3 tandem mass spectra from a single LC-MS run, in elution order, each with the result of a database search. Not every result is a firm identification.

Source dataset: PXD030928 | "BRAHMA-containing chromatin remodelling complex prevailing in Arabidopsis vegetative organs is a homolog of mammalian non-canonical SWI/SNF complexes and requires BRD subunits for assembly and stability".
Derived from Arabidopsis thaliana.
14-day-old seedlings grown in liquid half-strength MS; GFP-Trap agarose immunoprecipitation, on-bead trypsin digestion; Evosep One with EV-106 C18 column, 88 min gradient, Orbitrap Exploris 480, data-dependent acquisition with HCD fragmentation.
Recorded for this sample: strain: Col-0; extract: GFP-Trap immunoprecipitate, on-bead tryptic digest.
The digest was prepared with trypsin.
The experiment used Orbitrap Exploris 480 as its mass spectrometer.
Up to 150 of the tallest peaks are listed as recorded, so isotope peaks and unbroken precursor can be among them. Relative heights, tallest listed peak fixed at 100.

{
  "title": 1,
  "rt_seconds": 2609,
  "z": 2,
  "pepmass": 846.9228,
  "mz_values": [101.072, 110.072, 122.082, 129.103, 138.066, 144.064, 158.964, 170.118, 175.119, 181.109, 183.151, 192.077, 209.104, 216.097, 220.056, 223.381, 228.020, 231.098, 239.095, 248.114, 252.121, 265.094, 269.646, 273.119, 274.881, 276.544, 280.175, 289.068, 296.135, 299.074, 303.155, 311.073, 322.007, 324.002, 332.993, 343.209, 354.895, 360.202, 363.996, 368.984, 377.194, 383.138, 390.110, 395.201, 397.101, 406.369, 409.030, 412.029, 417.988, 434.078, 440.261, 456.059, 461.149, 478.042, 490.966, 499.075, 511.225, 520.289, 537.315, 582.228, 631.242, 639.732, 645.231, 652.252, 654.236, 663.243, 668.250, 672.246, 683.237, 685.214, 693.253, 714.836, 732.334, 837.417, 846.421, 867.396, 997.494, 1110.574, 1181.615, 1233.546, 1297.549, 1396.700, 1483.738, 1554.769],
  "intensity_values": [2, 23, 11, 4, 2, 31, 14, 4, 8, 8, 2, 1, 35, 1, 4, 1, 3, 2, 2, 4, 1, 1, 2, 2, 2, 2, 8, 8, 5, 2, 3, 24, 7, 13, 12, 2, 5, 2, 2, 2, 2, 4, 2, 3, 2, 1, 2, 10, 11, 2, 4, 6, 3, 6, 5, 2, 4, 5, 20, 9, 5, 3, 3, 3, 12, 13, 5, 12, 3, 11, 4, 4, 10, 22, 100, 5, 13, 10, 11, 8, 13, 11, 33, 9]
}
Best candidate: HASSQAIEETTPPPAR picked at isotope +1
Certainty: very high
Peaks accounted for: 101.072 Q immonium | 110.072 H immonium | 175.119 y1 | 181.109 a2 | 209.104 b2 | 296.135 b3 | 343.209 y3 | 440.261 y4 | 511.225 b5 | 520.289 y5-NH3 | 537.315 y5 | 714.836 b14-H2O++ | 837.417 precursor-H2O++ | 846.421 precursor++ | 997.494 y9 | 1110.574 y10 | 1181.615 y11 | 1396.700 y13 | 1483.738 y14 | 1554.769 y15

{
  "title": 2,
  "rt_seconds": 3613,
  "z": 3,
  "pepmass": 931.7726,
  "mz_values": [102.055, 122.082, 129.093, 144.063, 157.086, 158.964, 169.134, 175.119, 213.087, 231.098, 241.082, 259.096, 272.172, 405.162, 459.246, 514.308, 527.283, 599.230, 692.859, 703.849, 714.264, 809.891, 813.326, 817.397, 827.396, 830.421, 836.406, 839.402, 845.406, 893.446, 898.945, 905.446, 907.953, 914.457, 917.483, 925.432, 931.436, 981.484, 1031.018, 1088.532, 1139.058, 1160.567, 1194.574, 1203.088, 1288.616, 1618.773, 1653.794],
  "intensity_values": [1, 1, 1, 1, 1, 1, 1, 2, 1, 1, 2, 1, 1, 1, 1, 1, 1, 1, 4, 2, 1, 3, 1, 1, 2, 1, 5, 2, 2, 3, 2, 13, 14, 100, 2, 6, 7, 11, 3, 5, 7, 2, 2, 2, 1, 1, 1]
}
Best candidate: EEQ(deam)QTDVFPVKSDQGADSSTQKNPR picked at isotope +1
Certainty: moderate
Runners-up: EEQQTDVFPVKSDQGADSSTQKNPR picked at isotope +2, very low; EEQQ(deam)TDVFPVKSDQGADSSTQKNPR picked at isotope +1, very low
Deamidation and a 13C precursor both add about 1 Da.
Peaks accounted for (first sequence): 102.055 a1 | 175.119 y1 | 231.098 a2 | 241.082 b2-H2O | 259.096 b2 | 272.172 y2 | 459.246 y8++ | 514.308 y4 | 527.283 int. PVKSD | 599.230 b5-H2O | 714.264 b6-H2O | 809.891 y15++ | 813.326 b7-H2O | 845.406 y23+++ | 898.945 y17-H2O++ | 907.953 y17++ | 917.483 y8 | 925.432 precursor-H2O+++ | 931.436 precursor+++ | 981.484 y18++ | 1031.018 y19++ | 1088.532 y20++ | 1139.058 y21++ | 1160.567 y11 | 1194.574 y22-NH3++ | 1203.088 y22++ | 1288.616 y12 | 1618.773 y15

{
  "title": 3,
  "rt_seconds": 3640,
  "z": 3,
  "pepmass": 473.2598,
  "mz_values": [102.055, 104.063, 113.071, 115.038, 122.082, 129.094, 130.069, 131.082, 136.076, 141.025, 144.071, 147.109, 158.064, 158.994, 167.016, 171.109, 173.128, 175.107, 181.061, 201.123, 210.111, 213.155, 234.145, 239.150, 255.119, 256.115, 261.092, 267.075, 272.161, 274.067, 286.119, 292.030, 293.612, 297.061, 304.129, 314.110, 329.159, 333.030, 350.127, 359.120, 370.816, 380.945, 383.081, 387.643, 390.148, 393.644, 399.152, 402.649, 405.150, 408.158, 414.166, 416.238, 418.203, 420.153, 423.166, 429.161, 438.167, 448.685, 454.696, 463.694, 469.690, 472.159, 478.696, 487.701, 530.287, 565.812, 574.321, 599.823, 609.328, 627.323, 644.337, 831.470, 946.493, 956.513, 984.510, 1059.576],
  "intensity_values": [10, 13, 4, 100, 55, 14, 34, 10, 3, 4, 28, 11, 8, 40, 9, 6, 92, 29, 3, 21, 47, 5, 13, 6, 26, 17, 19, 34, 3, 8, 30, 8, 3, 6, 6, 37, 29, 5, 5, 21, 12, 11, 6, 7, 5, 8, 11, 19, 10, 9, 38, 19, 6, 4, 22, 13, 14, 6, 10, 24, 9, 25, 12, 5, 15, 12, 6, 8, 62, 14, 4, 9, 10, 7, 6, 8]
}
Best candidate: SLSALDTRPGSVSK
Certainty: very high
Peaks accounted for: 173.128 a2 | 201.123 b2 | 234.145 y2 | 272.161 int. LSA | 416.238 y8++ | 530.287 y10++ | 565.812 y11++ | 574.321 y6 | 609.328 y12++ | 627.323 b13-H2O++ | 831.470 y8 | 946.493 y9 | 1059.576 y10